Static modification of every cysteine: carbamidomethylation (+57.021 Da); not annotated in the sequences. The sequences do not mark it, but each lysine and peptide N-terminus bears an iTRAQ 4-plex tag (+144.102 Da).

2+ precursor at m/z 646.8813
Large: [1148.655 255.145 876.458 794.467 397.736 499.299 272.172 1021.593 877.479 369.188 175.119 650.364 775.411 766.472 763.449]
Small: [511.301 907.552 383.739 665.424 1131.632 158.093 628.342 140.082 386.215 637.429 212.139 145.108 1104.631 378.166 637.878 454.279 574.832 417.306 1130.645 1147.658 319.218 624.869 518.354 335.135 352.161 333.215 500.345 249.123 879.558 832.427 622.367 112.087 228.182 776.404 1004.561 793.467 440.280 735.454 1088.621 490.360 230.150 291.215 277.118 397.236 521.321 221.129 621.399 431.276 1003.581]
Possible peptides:
- KTFEINPR: 99%
Backbone bonds with an ion: 7 of 7 | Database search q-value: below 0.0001
Interpreted peaks: 112.09: Imm-R-NH3, 145.11: cleaved tag, 158.09: y1-NH3, 175.12: y1, 221.13: TF-CO internal, 249.12: TF internal, 255.15: y2-NH3, 272.17: y2, 277.12: FE internal, 369.19: y3-NH3, 378.17: TFE internal, 386.22: y3, 397.74: b4²⁺, 417.31: b1, 454.28: b5²⁺, 490.36: a2, 499.30: y4, 500.35: b2-H2O, 511.30: b6²⁺, 518.35: b2, 628.34: y5, 637.43: a3, 637.88: p-H2O²⁺, 665.42: b3, 766.47: a4, 775.41: y6, 794.47: b4, 876.46: y7, 879.56: a5, 907.55: b5, 1003.58: b6-H2O, 1004.56: b6-NH3, 1021.59: b6

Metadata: The specimen is from Mus musculus. Sample conditions: material: sperm; itraq mix: Cmtm4 knockout and wild type. Proteins were cut into peptides with trypsin. Run on Q Exactive.